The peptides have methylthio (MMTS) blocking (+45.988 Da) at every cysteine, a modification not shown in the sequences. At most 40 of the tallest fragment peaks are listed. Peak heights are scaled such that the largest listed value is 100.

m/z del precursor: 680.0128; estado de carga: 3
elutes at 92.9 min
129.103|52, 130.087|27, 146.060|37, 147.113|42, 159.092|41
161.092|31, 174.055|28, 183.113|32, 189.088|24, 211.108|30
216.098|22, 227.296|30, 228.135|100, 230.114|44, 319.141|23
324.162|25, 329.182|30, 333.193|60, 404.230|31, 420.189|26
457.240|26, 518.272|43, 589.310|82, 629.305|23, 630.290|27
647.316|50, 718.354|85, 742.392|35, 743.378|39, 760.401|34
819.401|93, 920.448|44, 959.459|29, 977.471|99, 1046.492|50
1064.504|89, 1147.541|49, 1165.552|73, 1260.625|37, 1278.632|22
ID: INTQW(kyn)LLTSGTTEANAWK
ID confidence: probable
Lower-ranked matches: none in contention
Mods: oxidation to kynurenine on W5
Molecular formula: C90H140N24O30
Theoretical neutral mass: 2037.0167 Da
Precursor error: -0.1 ppm
Intensity explained: 91%
Species: Streptomyces avidinii
Measured neutral mass: 2037.017 Da
Marked peaks: 147.113 y1 +K | 333.193 y2 +W | 404.230 y3 +A | 518.272 y4 +N | 589.310 y5 +A | 718.354 y6 +E | 819.401 y7 +T | 920.448 y8 +T | 977.471 y9 +G | 1064.504 y10 +S | 1165.552 y11 +T | 1278.632 y12 +L | 228.135 b2 +IN | 329.182 b3 +T | 457.240 b4 +Q | 647.316 b5 +W(kyn) | 760.401 b6 +L | 129.103 y1-18 | 130.087 y1-17 | 959.459 y9-18 | 1046.492 y10-18 | 1147.541 y11-18 | 1260.625 y12-18 | 211.108 b2-17 | 629.305 b5-18 | 630.290 b5-17 | 742.392 b6-18 | 743.378 b6-17 | 161.092 int(TS-28) | 189.088 int(TS) | 216.098 int(NT) | 230.114 int(TQ) | 319.141 int(QW(kyn)) | 420.189 int(TQW(kyn)) | 159.092 imm. W

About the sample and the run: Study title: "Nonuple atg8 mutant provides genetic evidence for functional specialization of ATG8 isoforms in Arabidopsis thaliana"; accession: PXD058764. Sample origin: Arabidopsis thaliana. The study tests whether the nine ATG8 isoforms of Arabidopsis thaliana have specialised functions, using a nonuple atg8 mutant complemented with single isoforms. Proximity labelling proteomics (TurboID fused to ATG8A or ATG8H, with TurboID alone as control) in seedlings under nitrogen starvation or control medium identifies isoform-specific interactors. Conditions of this sample: strain: Col-0; material: seedlings, 7-day-old; extract: streptavidin pull-down of biotinylated proteins, on-bead trypsin digest. The protease used was trypsin. The mass spectrometer used was Orbitrap Exploris 480, with HCD as the fragmentation method.